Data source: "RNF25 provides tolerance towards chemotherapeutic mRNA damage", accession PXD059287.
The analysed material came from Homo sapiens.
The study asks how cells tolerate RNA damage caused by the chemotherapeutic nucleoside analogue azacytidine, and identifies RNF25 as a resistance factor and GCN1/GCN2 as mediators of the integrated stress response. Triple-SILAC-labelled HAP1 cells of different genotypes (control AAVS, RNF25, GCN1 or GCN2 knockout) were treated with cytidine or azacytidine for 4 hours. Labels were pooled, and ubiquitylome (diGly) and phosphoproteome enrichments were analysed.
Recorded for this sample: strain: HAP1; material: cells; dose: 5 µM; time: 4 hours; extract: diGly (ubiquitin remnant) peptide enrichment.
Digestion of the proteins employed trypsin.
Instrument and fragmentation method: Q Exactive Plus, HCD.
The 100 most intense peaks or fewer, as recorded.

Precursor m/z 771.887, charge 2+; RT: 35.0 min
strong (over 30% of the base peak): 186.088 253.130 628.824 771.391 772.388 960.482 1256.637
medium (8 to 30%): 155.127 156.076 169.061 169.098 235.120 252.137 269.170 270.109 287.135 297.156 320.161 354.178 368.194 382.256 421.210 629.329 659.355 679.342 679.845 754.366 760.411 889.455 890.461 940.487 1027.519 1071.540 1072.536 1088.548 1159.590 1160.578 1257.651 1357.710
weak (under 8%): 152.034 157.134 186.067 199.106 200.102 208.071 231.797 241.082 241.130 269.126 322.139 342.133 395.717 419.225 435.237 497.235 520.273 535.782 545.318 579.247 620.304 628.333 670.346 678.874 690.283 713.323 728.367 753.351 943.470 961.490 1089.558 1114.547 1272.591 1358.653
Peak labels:
y1+ +K[Label:13C(6)15N(2)]: 155.13
y2+ +N: 269.17
y3+ +L: 382.26
y4+ +Y: 545.32
y5+ +N: 659.36
y6+ +T: 760.41
y7+ +E: 889.46
y8+ +A: 960.48
y9+ +Q: 1088.55
y10+ +A: 1159.59
y11+ +P: 1256.64
y11++: 628.82
y12++ +T: 679.34
b2+ +GQ: 186.09
b3+ +T: 287.14
y8-NH3+: 943.47
y9-H2O++: 535.78
y11-NH3++: 620.30
y12-H2O++: 670.35
b2-NH3+: 169.06
b3-H2O+: 269.13
b3-NH3+: 270.11
internal-PA: 169.10
internal-AQ: 200.10
internal-PAQ: 297.16
internal-PAQA: 368.19
internal-PAQAE: 497.24
y11++ iso1: 629.33
y12++ iso1: 679.85
y7+ iso1: 890.46
y8+ iso1: 961.49
y9+ iso1: 1089.56
y11+ iso1: 1257.65
Candidate sequences: {"GQTPAQAETNYLNK[Label:13C(6)15N(2)]": "almost certain, 99%"}
Modifications: a heavy SILAC label on K14 | Formula: C59[13C]6H103N17[15N]2O24 | Calculated monoisotopic mass: 1541.7565 Da | Matched intensity: 54% | Cleavages seen: 12 of 13 | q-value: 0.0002 | From protein: Band 4.1-like protein 5 (EPB41L5, Q9HCM4) | Residues: 210-223